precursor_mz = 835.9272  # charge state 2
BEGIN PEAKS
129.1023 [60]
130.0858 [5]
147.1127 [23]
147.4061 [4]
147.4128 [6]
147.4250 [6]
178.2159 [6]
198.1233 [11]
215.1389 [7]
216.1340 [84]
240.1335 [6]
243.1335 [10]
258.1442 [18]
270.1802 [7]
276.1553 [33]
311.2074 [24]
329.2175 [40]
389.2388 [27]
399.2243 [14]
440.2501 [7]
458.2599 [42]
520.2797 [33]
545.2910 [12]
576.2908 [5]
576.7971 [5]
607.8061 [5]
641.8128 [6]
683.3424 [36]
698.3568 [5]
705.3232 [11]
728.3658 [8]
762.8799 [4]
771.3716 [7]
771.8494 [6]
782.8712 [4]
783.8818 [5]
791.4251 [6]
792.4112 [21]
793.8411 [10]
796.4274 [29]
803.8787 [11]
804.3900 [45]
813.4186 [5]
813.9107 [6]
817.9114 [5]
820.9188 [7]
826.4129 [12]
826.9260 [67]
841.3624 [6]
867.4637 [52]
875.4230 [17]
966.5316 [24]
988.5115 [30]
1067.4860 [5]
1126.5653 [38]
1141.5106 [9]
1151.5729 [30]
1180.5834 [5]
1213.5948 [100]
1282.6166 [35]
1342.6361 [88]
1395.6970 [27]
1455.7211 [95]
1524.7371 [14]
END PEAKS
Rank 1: SKLESC(+57.02)VALYMIEK
Posterior probability: 0.99
Mods: carbamidomethylation on C6 | Elemental formula: C73H123N17O23S2 | Intensity explained: 88% | Cleavages seen: 13 of 13 | Order not fixed by the main ion series: none
Ions assigned: 147.1127 (y1), 276.1553 (y2), 389.2388 (y3), 520.2797 (y4), 683.3424 (y5), 796.4274 (y6), 867.4637 (y7), 966.5316 (y8), 1126.5653 (y9), 1213.5948 (y10), 1342.6361 (y11), 1455.7211 (y12), 728.3658 (y12++), 792.4112 (y13++), 216.1340 (b2), 329.2175 (b3), 458.2599 (b4), 545.2910 (b5), 705.3232 (b6), 804.3900 (b7), 875.4230 (b8), 988.5115 (b9), 1151.5729 (b10), 576.2908 (b10++), 1282.6166 (b11), 641.8128 (b11++), 1395.6970 (b12), 698.3568 (b12++), 1524.7371 (b13), 762.8799 (b13++), 129.1023 (y1-H2O), 130.0858 (y1-NH3), 258.1442 (y2-H2O), 198.1233 (b2-H2O), 311.2074 (b3-H2O), 440.2501 (b4-H2O), 826.9260 (prec-H2O++), 215.1389 (int LE-CO), 243.1335 (int LE), 576.7971 (b10++ isotope)

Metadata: Sample details: run type: standard. Peptides were fragmented with HCD. These are synthetic peptides, not a digest.